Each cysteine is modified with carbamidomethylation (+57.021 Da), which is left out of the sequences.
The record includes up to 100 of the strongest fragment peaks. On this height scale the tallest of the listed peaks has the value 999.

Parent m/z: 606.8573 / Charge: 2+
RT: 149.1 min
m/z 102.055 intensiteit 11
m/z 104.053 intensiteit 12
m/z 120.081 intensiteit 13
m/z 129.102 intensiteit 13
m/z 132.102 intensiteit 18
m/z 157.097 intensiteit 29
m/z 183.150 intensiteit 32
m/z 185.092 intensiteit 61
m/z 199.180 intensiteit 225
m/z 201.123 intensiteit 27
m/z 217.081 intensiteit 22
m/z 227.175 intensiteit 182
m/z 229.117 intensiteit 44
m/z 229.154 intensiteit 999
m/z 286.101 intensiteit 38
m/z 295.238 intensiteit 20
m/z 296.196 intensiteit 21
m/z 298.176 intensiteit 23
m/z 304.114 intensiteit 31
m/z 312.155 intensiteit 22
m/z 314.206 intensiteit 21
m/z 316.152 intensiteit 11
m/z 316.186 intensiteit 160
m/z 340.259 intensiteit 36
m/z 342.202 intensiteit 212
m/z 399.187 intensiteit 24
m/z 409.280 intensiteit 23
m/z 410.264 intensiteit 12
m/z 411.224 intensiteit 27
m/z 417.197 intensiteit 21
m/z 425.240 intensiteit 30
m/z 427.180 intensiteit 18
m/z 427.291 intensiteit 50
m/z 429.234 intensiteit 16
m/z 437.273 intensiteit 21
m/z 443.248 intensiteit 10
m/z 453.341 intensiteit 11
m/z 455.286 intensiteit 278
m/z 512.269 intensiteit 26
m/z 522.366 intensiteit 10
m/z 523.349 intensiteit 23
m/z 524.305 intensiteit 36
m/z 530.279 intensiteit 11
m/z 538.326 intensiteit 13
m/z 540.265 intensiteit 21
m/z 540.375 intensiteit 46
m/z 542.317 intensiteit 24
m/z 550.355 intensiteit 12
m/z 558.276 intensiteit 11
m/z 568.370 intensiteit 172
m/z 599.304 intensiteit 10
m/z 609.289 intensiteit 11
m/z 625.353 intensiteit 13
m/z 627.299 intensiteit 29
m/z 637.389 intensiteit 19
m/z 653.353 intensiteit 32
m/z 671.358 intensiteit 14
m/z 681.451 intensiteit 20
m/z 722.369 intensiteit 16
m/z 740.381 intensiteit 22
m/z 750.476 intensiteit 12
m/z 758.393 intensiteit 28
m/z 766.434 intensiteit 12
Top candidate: IILDLISESPI
Reliability: confident, 99%
Close rivals: none found
Mods: none; Precursor mass error: -1.0 ppm; Matched intensity: 81%; Bond coverage: 8 of 10; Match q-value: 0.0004; Protein's organism: Homo sapiens; Peptide ends: one end was not made by the enzyme; Residues the ladder does not order: S7-E8
Assigned peaks: [(102.055, "immonium E"), (132.102, "y(1)+"), (157.097, "SP-CO internal"), (185.092, "SP internal"), (199.180, "a(2)+"), (201.123, "IS internal"), (217.081, "SE internal"), (227.175, "b(2)+"), (229.117, "LD internal"), (229.154, "y(2)+"), (286.101, "SES-H2O internal"), (296.196, "LIS-H2O internal"), (298.176, "y(3)-H2O+"), (304.114, "SES internal"), (314.206, "LIS internal"), (316.186, "y(3)+"), (340.259, "b(3)+"), (342.202, "ILD internal"), (417.197, "ISES internal"), (427.291, "a(4)+"), (429.234, "DLIS internal"), (437.273, "b(4)-H2O+"), (443.248, "LISE internal"), (455.286, "b(4)+"), (540.375, "a(5)+"), (550.355, "b(5)-H2O+"), (568.370, "b(5)+"), (681.451, "b(6)+"), (750.476, "b(7)-H2O+")]

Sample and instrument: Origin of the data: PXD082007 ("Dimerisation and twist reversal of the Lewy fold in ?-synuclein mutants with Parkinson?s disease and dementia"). Taxonomy: Homo sapiens. The proteins had been digested by trypsin. Fragmentation = HCD.